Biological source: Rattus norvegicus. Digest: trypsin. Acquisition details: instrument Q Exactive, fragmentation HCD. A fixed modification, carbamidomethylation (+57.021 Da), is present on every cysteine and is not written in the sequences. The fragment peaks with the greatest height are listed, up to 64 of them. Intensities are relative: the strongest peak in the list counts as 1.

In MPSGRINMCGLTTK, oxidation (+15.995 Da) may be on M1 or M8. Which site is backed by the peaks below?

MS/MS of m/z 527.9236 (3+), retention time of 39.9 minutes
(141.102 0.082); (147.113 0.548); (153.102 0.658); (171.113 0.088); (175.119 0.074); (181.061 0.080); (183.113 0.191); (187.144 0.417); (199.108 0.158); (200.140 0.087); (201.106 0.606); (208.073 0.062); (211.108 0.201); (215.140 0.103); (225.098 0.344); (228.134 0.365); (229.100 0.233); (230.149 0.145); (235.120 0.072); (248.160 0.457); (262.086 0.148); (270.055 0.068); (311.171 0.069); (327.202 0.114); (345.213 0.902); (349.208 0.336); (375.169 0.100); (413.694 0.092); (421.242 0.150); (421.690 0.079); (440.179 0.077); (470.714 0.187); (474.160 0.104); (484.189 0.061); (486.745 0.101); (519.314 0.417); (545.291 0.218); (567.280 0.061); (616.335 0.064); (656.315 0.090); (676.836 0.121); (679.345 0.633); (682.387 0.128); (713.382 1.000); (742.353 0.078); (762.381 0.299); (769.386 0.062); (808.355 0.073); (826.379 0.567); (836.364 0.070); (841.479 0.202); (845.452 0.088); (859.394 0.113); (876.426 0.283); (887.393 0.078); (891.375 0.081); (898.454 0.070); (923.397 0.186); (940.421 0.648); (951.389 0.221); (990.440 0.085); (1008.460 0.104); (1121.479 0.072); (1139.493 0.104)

The modification must be on M8, not on M1, to fit b2 at 229.100, y7 at 826.379 and y8 at 940.421. Position of the modification: M8. Written out: MPSGRINM[Oxidation]CGLTTK.

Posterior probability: 99%
Peak assignments:
147.113: y1
248.160: y2
349.208: y3
519.314: y5
679.345: y6
826.379: y7
413.694: y7++
940.421: y8
470.714: y8++
229.100: b2
230.149: y2-H2O
762.381: y7-CH4SO
876.426: y8-CH4SO
923.397: y8-NH3
201.106: a2
375.169: int(INM[Oxidation])